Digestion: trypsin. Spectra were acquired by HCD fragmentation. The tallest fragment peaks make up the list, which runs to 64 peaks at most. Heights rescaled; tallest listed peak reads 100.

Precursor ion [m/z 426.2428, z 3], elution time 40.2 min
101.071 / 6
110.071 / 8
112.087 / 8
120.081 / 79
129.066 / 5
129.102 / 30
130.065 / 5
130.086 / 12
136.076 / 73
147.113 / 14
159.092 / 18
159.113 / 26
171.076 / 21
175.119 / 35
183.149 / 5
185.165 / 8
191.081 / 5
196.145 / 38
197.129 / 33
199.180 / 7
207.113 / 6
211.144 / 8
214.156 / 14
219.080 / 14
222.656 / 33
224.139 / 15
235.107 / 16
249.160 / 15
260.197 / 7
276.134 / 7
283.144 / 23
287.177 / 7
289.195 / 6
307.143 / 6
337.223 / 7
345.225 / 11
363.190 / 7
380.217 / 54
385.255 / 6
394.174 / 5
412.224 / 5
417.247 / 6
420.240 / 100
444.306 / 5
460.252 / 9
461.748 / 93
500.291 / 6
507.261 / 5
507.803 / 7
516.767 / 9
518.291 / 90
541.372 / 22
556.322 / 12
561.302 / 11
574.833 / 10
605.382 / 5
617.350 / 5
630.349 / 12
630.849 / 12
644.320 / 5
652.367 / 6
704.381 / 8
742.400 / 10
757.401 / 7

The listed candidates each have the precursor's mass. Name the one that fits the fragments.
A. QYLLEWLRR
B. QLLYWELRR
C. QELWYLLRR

QLLYWELRR (B).

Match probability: 99%
Peak identities: 101.071 (a1), 112.087 (imm R-NH3), 136.076 (imm Y), 159.092 (imm W), 175.119 (y1), 214.156 (a2), 222.656 (y3^2), 224.139 (b2-H2O), 287.177 (y4^2), 337.223 (b3-H2O), 380.217 (y5^2), 420.240 (prec-H2O^3), 444.306 (y3), 461.748 (y6^2), 500.291 (b4-H2O), 556.322 (y4-NH3), 574.833 (y8^2), 704.381 (b5), 742.400 (y5-NH3)